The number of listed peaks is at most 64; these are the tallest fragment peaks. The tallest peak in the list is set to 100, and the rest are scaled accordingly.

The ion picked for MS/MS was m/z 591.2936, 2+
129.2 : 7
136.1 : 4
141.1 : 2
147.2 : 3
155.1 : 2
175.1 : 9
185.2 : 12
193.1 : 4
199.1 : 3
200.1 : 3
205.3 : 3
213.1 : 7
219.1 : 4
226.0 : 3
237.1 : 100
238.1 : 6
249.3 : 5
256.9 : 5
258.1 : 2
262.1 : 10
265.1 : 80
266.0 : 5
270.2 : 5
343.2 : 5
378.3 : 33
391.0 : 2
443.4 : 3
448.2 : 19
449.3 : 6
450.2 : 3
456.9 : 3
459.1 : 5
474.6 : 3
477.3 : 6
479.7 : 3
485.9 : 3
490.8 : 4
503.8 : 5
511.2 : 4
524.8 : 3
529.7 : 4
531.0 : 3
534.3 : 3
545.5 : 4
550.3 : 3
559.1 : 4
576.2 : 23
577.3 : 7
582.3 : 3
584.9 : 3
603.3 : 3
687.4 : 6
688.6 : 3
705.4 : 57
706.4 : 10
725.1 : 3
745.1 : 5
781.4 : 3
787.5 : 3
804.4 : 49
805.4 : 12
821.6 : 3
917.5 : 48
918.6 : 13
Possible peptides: {"TYLVEQGESR": "99%"}
Mods: none; Explained intensity: 73%; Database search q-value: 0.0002; Neutral mass: 1180.573 Da; Order taken from the database: T1-Y2, G7-E8
Fragment ions:
175.1  y1 +R
262.1  y2 +S
448.2  y4 +GE
576.2  y5 +Q
705.4  y6 +E
804.4  y7 +V
917.5  y8 +L
265.1  b2 +TY
378.3  b3 +L
477.3  b4 +V
687.4  y6-H2O
237.1  a2
136.1  Imm-Y
577.3  y5 iso1
688.6  y6-H2O iso1
706.4  y6 iso1
805.4  y7 iso1
918.6  y8 iso1

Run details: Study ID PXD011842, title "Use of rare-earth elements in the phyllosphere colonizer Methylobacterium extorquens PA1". In terms of species, the sample is from Methylorubrum extorquens PA1. Sample conditions: strain: PA1; material: bacterial cells. The digest was prepared with trypsin. Instrument and fragmentation method: Orbitrap Fusion, HCD. Low-resolution MS/MS; allow 0.5 m/z on fragment masses.